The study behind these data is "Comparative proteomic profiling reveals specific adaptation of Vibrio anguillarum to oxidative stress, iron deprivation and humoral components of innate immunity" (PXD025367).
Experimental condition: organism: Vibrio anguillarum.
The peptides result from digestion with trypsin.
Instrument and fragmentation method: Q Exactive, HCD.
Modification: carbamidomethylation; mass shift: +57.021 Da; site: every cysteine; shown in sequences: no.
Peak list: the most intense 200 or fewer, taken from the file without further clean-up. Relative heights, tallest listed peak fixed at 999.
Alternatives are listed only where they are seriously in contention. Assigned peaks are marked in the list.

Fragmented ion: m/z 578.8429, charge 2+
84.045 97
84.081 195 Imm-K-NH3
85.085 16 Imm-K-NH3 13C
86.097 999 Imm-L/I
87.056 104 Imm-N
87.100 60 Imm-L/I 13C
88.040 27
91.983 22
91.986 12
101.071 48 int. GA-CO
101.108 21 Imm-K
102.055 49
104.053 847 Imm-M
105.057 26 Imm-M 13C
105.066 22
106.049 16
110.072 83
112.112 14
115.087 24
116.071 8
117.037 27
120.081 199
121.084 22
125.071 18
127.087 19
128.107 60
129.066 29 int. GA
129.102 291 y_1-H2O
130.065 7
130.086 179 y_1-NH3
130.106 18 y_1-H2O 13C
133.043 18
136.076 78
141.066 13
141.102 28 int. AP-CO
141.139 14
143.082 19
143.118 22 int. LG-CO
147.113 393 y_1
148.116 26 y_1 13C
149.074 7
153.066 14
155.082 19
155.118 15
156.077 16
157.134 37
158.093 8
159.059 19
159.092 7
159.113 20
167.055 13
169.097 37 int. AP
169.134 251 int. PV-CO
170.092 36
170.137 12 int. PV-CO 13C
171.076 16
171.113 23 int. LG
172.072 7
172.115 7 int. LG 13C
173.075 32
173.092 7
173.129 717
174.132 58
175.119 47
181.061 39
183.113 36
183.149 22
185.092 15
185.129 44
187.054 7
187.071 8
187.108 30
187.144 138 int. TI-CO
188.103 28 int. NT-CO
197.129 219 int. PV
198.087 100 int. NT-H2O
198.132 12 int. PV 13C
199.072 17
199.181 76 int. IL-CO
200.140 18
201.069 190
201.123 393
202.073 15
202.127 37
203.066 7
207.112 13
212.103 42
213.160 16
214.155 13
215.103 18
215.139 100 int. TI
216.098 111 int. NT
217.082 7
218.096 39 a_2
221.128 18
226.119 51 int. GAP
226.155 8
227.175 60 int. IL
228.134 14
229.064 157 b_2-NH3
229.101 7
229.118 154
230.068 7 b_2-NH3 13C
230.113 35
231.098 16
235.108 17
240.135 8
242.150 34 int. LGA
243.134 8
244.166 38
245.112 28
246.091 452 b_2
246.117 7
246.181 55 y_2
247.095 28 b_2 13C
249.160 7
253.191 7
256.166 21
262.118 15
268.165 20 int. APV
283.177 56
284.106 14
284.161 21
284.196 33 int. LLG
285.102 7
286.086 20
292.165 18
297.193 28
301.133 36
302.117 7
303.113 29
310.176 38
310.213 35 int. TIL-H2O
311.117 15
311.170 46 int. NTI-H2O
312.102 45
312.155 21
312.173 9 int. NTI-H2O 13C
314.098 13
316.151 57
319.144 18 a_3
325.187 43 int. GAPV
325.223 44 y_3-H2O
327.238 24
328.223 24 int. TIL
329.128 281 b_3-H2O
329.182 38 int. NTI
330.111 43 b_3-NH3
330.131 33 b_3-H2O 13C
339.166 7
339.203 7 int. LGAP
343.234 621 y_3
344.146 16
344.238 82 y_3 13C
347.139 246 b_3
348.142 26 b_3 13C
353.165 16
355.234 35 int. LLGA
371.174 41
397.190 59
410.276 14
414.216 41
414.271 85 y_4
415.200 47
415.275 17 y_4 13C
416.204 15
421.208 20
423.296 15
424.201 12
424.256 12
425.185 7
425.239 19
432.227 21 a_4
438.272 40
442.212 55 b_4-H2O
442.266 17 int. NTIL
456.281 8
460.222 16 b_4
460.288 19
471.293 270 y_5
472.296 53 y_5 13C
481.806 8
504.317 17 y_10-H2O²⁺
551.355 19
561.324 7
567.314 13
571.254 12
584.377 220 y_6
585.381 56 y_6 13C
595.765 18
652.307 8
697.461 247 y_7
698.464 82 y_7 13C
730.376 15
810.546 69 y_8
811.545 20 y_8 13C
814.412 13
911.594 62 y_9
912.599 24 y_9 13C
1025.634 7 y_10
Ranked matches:
  MNTILLGAPVK, 99%
Molecular formula: C52H93N13O14S
Mass error: +2.3 ppm
Intensity explained: 66%